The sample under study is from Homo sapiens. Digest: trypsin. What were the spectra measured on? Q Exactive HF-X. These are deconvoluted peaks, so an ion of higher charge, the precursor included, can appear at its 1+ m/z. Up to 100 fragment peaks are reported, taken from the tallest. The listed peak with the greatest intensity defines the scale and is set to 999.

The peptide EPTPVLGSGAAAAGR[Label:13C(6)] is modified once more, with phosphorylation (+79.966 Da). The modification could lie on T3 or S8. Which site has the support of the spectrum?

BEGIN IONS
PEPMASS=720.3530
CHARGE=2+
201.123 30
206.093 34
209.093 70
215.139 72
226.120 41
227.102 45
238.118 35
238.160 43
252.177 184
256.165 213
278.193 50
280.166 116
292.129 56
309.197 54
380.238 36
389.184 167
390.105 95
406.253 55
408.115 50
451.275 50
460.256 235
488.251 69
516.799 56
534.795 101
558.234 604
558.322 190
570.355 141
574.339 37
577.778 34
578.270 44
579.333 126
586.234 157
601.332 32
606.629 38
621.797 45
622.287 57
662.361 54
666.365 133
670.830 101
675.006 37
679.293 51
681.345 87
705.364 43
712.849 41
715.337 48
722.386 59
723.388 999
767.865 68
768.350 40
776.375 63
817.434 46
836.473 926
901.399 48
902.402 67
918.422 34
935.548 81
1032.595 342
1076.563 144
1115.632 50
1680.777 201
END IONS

The ion evidence from y9 at 723.388, y10 at 836.473 and y12 at 1032.595 matches a modified T3 and not a modification on S8. Localized to T3: EPT[Phospho]PVLGSGAAAAGR[Label:13C(6)].

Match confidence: 0.99
Peak assignments: 238.160 -> y2 | 309.197 -> y3 | 380.238 -> y4 | 451.275 -> y5 | 579.333 -> y7 | 666.365 -> y8 | 723.388 -> y9 | 836.473 -> y10 | 935.548 -> y11 | 1032.595 -> y12 | 516.799 -> y12++ | 227.102 -> b2 | 408.115 -> b3 | 705.364 -> y9-H2O | 1115.632 -> y13-H3PO4 | 558.322 -> y13-H3PO4++ | 209.093 -> b2-H2O | 390.105 -> b3-H2O | 586.234 -> b5-H2O